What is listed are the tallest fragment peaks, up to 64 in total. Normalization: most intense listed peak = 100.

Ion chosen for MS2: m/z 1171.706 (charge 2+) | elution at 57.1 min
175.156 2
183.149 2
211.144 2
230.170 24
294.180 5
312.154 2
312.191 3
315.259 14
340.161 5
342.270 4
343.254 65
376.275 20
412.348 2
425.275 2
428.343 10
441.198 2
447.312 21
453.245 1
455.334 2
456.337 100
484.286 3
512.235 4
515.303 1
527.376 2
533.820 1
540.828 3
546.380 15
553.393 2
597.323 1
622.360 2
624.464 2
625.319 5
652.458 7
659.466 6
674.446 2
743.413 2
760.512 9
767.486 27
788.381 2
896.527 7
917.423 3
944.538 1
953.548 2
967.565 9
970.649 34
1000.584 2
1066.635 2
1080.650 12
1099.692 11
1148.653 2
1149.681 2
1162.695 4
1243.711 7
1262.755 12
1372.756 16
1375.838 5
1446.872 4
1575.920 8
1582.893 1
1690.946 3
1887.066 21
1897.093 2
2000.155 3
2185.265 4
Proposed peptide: (+229.16)-IIPVDEALYEPITIVAK(+229.16)
Estimated confidence: 99%
Elemental formula: C105[13C]8H186N20[15N]2O30
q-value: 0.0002
From protein: Molybdate ABC transporter substrate-binding protein (modA, A0A6P1ZBT7)
Protein's organism: Oceanidesulfovibrio marinus
Observed mass: 2341.397 Da
Residues the ladder does not order: P11-I12
Explained peaks: internal-IP-CO = 183.149, internal-IP = 211.144, cleaved tag = 230.170, internal-PIT-H2O = 294.180, internal-PVD = 312.154, internal-PIT = 312.191, a1 = 315.259, b1 = 343.254, y1 = 376.275, internal-PITI = 425.275, a2 = 428.343, internal-PVDE = 441.198, y2 = 447.312, b2 = 456.337, internal-PVDEA = 512.235, y3 = 546.380, b3 = 553.393, a4 = 624.464, internal-PVDEAL = 625.319, b4 = 652.458, y4 = 659.466, y5 = 760.512, b5 = 767.486, b6 = 896.527, b7 = 967.565, y7 = 970.649, y16++ = 1000.584, b8 = 1080.650, y8 = 1099.692, parent-H2O++ = 1162.695, b9 = 1243.711, y9 = 1262.755, b10 = 1372.756, y10 = 1375.838, y11 = 1446.872, y12 = 1575.920, b12 = 1582.893, y13 = 1690.946, y15 = 1887.066, y16 = 2000.155

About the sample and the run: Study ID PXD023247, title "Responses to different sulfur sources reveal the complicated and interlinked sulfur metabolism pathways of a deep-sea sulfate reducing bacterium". Sample origin: Oceanidesulfovibrio marinus. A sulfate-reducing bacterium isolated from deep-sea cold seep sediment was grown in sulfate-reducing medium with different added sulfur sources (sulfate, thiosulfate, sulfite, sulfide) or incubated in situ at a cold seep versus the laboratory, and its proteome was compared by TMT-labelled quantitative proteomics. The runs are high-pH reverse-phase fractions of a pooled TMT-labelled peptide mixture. Cells lysed by sonication in 8 M urea; reduced, alkylated, trypsin digested; TMT labelled, pooled; high-pH reverse-phase fractionation; nanoLC-MS/MS on Q Exactive Plus, NSI positive mode, data-dependent acquisition. Recorded for this sample: run type: fraction series; strain: CS1; material: cells. Digestion of the proteins employed trypsin. MS2 spectra: HCD, acquired on Q Exactive Plus.